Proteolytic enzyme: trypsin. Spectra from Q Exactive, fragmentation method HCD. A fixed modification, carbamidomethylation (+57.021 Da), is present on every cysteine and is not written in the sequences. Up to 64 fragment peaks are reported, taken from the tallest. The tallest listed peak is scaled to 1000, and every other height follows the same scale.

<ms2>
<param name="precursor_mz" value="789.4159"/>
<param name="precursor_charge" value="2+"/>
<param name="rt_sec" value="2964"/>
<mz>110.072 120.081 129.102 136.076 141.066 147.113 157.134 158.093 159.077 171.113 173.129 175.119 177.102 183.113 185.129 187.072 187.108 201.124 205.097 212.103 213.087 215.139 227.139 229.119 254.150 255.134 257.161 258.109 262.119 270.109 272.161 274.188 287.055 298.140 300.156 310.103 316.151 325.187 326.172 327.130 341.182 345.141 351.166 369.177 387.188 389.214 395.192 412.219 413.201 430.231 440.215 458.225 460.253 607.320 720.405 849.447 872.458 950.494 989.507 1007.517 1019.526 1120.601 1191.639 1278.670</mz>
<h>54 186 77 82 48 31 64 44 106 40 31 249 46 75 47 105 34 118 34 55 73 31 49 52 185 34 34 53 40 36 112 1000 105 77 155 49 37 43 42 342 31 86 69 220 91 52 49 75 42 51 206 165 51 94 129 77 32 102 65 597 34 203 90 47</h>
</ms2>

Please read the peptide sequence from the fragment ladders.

The neutral mass is 1576.817 Da for the 2+ precursor at m/z 789.4159.

Start at 19.018 (water plus a proton) and follow the y series from the C-terminus:
y1 175.119: +156.101 = R
y2 274.188: +99.069 = V
y3 389.214: +115.026 = D
y4 460.253: +71.039 = A
y5 607.320: +147.067 = F
y6 720.405: +113.085 = L/I
y7 849.447: +129.042 = E
y8 950.494: +101.047 = T
y9 1007.517: +57.023 = G
y10 1120.601: +113.084 = L/I
y11 1191.639: +71.038 = A
y12 1278.670: +87.031 = S
From the final y ion to the whole peptide (MH+): 299.15 = a gap, perhaps L/I + W

We read the b series from the N-terminus, starting from a proton (1.007):
b ion 187.072: +186.065 = a gap, perhaps W, or A + D, or E + G
b ion 300.156: +113.084 = L/I
b ion 387.188: +87.032 = S
b ion 458.225: +71.037 = A

Together the steps give [186.065]LSALGTELFADVR, with each open stretch written as its mass. L = Leu or Ile.

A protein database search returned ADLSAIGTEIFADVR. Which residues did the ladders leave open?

Gap 186.065 -> AD (186.064)
Total: 1576.810 Da calculated, 1576.817 Da from the precursor.

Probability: 99%
Peak labels: y2 274.188, y9 1007.517, y1 175.119, b4-H2O 369.177, b5-H2O 440.215, y10 1120.601, imm(F) 120.081, b5 458.225, b3 300.156, y6 720.405, LS internal 201.124, a3 272.161, a2 159.077, b2 187.072, y8 950.494, y5 607.320, b4 387.188, y11 1191.639, y7 849.447, DLS-H2O internal 298.140, LS-H2O internal 183.113, y9-H2O 989.507, AI-CO internal 157.134, y3 389.214, DL internal 229.119, y4 460.253, a5 430.231, AI internal 185.129, y12 1278.670, y1-NH3 158.093, IG internal 171.113, DLS internal 316.151, y2-NH3 257.161, LS-CO internal 173.129